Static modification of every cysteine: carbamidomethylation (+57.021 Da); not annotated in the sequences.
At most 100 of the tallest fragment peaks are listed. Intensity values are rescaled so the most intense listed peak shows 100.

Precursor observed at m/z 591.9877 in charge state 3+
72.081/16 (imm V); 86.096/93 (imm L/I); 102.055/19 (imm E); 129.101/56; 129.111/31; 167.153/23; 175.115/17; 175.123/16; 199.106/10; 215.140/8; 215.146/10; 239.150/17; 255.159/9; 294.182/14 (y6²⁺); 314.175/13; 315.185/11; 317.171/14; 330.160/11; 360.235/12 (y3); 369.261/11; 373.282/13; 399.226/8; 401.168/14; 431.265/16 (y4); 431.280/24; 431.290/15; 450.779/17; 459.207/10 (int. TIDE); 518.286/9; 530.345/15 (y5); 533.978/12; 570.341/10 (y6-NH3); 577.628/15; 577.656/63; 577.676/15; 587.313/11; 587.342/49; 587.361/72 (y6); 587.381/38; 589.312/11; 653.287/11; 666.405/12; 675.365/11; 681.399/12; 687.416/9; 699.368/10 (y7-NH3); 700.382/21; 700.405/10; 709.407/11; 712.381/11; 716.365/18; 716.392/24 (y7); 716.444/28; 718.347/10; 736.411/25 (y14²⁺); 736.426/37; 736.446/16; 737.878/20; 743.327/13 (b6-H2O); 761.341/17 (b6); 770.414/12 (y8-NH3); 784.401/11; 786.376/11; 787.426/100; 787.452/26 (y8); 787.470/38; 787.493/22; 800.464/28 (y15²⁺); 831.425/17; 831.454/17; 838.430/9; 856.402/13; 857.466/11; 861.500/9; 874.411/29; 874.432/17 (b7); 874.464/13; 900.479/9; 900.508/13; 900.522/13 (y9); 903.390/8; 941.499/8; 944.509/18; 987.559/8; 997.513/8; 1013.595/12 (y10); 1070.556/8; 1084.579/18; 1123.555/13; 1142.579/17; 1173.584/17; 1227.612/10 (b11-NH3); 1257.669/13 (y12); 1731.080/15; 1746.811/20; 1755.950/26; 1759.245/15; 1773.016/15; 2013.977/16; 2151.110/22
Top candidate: [+43.0058]-MKTIDELLAEGVAGKR
Conf.: very likely
Competing matches: none found
Formula: C75H132N22O25S | Theoretical neutral mass: 1772.9455 Da | Explained intensity: 26% | Bond coverage: 11 of 15 | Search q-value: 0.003 | From protein: Phosphoglycerate kinase (pgk, A0ABN8V585) | Species: Streptomyces globisporus | Precursor neutral mass: 1772.941 Da

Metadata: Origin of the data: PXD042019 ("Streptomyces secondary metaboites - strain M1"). Species: Streptomyces globisporus. A Streptomyces globisporus isolate (strain M1) from the rhizosphere of a traditional medicinal plant was characterised as a source of antimicrobial secondary metabolites. Its intracellular proteome from mycelium of a three-day broth culture was profiled by a single label-free shotgun proteomics run. Sample conditions: strain: M1 (rhizosphere isolate); material: mycelium (intracellular proteins); time: 3 days; extract: tryptic/Lys-C peptides of TCA-precipitated protein. The proteins underwent trypsin digestion. The experiment used TripleTOF 5600 as its mass spectrometer.